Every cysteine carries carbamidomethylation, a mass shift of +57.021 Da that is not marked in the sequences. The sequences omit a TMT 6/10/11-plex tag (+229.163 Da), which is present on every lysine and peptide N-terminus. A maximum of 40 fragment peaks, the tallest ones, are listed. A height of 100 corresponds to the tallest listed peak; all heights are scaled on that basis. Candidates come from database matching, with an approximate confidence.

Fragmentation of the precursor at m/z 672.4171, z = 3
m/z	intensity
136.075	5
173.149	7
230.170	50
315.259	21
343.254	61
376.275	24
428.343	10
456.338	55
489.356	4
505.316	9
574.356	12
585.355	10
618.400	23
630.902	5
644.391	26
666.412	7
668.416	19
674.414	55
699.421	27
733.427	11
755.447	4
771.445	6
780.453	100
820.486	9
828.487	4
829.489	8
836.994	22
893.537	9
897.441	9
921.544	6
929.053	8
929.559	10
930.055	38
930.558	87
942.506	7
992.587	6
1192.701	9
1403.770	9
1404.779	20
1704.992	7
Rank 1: LIPDSIGKDIEK, almost certain, 99%
Modifications: only the fixed ones | Matched intensity: 65% | Backbone bonds with an ion: 9 of 11 | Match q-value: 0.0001 | Precursor neutral mass: 2014.229 Da | Residues the ladder does not order: P3-D4, G7-K8
Labelled peaks: [(230.17, "tag ion"), (315.26, "a1"), (343.25, "b1"), (376.28, "y1"), (428.34, "a2"), (456.34, "b2"), (505.32, "y2"), (574.36, "y6(2+)"), (618.40, "y3"), (630.90, "y7(2+)"), (666.41, "p-18(3+)"), (668.42, "b4"), (674.41, "y8(2+)"), (699.42, "b9(2+)"), (733.43, "y4"), (755.45, "b5"), (771.45, "y10-18(2+)"), (780.45, "y10(2+)"), (820.49, "b11(2+)"), (828.49, "y11-17(2+)"), (836.99, "y11(2+)")]

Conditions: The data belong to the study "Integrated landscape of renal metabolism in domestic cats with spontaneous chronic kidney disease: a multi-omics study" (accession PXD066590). The origin of the sample is Felis catus. Tissue bead-beaten in RIPA, spiked with beta-lactoglobulin, reduced, alkylated, acetone precipitated, trypsin/Lys-C digested, TMT 6-plex labelled, pooled, RP and SCX cleaned; nanoLC-MS/MS on Orbitrap Fusion Lumos, three injections per TMT set. Enzyme used for proteolysis: trypsin. Mass spectrometer: Orbitrap Fusion Lumos.